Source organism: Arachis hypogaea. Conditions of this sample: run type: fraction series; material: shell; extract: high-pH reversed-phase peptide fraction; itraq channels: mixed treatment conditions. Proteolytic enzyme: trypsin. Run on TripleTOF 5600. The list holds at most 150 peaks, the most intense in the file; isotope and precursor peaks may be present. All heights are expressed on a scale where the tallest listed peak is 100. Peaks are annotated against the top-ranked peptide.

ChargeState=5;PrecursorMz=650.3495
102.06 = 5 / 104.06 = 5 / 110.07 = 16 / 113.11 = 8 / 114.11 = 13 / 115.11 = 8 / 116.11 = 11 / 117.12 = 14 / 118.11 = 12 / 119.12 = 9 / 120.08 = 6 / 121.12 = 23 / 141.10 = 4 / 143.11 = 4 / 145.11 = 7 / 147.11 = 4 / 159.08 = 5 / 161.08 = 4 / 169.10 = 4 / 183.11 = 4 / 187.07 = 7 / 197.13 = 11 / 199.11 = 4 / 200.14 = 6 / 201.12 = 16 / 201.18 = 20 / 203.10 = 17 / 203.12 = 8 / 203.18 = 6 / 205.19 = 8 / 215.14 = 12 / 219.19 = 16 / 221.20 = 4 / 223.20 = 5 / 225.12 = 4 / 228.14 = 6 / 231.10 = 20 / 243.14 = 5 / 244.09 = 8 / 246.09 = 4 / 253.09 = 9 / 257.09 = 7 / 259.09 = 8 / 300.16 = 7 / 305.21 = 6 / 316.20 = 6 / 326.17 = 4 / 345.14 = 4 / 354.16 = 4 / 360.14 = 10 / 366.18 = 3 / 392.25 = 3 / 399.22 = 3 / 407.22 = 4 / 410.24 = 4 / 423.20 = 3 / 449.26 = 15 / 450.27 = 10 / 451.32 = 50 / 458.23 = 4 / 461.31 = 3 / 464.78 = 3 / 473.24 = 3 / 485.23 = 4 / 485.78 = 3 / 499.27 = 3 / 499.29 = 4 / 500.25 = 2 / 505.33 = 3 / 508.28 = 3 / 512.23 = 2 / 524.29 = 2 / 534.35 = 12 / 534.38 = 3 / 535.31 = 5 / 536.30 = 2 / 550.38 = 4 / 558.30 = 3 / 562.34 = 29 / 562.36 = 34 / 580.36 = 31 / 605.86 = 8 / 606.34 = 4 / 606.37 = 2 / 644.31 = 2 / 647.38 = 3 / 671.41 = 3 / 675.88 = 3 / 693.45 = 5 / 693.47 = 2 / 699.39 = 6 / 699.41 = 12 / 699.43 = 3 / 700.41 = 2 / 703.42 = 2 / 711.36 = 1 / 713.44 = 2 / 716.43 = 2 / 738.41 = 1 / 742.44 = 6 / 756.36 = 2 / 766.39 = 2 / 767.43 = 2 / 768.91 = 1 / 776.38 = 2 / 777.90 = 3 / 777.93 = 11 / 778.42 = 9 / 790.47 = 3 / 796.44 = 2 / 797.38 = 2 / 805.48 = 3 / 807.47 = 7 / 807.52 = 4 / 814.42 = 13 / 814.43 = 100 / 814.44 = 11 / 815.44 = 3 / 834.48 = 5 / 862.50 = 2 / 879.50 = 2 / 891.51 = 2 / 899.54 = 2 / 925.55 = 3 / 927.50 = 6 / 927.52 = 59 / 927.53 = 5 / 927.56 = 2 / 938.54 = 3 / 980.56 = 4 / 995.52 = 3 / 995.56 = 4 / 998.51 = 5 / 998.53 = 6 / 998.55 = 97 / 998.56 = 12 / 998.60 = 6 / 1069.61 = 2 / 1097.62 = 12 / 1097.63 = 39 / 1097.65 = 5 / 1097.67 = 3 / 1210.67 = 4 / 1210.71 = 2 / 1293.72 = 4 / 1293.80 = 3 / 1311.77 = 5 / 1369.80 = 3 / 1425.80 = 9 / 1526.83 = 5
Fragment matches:
mz,ion
451.32,y1 +K(itraq8)
580.36,y2 +E
693.45,y3 +L
938.54,y5 +MN
995.56,y6 +G
392.25,b1 +(itraq8)-S
449.26,b2 +G
562.36,b3 +L
699.41,b4 +H
814.43,b5 +D
927.52,b6 +L
998.56,b7 +A
1097.63,b8 +V
1210.71,b9 +L
605.86,b9²⁺
1311.77,b10 +T
1425.80,b12 +GG
777.93,b13²⁺ +E
834.48,b14²⁺ +L
790.47,y4-NH3
796.44,b5-H2O
980.56,b7-H2O
647.38,b10-H2O²⁺
675.88,b11-H2O²⁺
768.91,b13-H2O²⁺
534.35,a3
671.41,a4
159.08,TG internal
187.07,GE internal
197.13,LT-H2O internal
200.14,NL-CO internal
203.10,TE-CO internal
215.14,LT internal
225.12,EL-H2O internal
228.14,NL internal
231.10,TE internal
243.14,EL internal
244.09,GGE internal
253.09,HD internal
259.09,EE internal
300.16,DLA internal
345.14,TGGE internal
360.14,TEE internal
366.18,LHD internal
102.06,immonium E
110.07,immonium H
305.21,intact tag
113.11,reporter
114.11,reporter
115.11,reporter
116.11,reporter
117.12,reporter
118.11,reporter
119.12,reporter
700.41,b4 isotope
815.44,b5 isotope
Plausible peptides: {"(itraq8)-SGLHDLAVLTGGELITEELGMNLEK(itraq8)": "high, 99%"}
Elemental formula: C128[13C]14H239N35[15N]2O46S
Monoisotopic mass: 3246.7631 Da
Mass error: -16.0 ppm
Observed mass: 3246.711 Da